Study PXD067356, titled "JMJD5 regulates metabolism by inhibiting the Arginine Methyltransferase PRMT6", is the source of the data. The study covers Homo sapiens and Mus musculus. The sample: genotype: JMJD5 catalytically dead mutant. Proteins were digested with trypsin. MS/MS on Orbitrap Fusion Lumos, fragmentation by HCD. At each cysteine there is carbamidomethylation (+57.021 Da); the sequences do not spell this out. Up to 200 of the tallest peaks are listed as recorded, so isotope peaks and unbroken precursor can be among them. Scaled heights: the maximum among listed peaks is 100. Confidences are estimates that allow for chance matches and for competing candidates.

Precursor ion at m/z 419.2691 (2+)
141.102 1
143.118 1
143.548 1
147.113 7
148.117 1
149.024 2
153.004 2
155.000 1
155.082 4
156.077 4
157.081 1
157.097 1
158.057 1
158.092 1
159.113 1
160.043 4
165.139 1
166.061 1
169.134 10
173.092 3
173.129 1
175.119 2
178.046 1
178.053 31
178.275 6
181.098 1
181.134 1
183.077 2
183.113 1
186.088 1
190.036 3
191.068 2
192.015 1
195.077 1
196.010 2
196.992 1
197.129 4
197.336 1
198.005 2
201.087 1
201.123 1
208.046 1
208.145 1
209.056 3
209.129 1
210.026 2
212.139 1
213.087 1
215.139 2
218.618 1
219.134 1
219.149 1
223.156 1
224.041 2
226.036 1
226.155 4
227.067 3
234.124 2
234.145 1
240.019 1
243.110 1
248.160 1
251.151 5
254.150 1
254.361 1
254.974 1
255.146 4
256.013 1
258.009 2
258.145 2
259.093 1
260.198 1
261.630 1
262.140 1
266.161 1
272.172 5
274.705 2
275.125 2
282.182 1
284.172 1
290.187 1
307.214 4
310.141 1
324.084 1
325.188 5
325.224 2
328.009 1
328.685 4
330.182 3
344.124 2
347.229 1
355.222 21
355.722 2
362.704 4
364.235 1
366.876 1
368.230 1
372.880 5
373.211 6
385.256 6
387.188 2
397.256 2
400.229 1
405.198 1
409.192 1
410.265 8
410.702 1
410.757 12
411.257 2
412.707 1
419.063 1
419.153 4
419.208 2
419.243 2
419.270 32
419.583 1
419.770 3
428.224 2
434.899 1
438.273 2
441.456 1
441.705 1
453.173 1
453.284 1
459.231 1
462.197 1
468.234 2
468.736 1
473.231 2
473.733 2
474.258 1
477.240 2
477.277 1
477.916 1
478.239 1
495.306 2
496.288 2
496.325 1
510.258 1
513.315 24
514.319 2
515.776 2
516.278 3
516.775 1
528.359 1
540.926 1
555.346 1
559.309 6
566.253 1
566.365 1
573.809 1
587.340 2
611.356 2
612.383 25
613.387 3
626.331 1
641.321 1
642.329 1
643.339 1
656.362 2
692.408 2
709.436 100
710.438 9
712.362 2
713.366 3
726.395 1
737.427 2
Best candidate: KPVQLPR [very strong, 99%]
Elemental formula: C38H68N12O9
Precursor mass error: +0.5 ppm
Bond coverage: 6 of 6
Measured neutral mass: 836.524 Da
Stretches of unproven order: none
Marked peaks:
mz,ion
175.119,y1
272.172,y2
385.256,y3
513.315,y4
612.383,y5
709.436,y6
355.222,y6++
226.155,b2
325.224,b3
453.284,b4
566.365,b5
158.092,y1-NH3
255.146,y2-NH3
368.230,y3-NH3
495.306,y4-H2O
496.288,y4-NH3
692.408,y6-NH3
208.145,b2-H2O
209.129,b2-NH3
307.214,b3-H2O
410.265,precursor-H2O++
410.757,precursor-NH3++
419.270,precursor++
169.134,int(PV-CO)
197.129,int(PV)
325.188,int(PVQ)
438.273,int(PVQL)
355.722,y6++ isotope
411.257,precursor-NH3++ isotope
419.770,precursor++ isotope
514.319,y4 isotope
613.387,y5 isotope
710.438,y6 isotope